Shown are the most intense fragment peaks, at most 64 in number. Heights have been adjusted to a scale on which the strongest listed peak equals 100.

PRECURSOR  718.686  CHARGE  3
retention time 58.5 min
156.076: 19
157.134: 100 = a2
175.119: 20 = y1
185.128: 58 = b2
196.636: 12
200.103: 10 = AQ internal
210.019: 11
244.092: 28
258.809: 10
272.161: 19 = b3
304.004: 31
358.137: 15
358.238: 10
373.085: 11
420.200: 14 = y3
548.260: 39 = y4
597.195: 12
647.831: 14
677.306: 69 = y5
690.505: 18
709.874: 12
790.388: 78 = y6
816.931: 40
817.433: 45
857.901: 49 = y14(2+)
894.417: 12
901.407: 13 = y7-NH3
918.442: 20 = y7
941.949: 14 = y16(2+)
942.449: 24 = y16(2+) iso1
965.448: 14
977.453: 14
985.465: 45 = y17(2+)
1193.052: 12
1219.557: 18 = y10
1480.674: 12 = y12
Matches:
  AISPAPHNFTEAQLEQNMR [0.99]
PTMs: none
Molecular formula: C92H144N28O30S
Calculated monoisotopic mass: 2153.0324 Da
Matched intensity: 64%
Cleavages seen: 11 of 18
Protein match: Regulator of G-protein signaling 9a isoform X1 (rgs9a, A0AC58IZN6)
Observed mass: 2153.036 Da

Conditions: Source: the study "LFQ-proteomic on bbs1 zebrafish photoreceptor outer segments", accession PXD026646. Origin (species): Danio rerio. Sample conditions: material: photoreceptor outer segments (retina); genotype: wild type sibling; time: adult, 5 months; extract: sucrose gradient enriched outer segments. Digestion protease: trypsin. The fragmentation method was HCD, and the measurements were made on Q Exactive HF.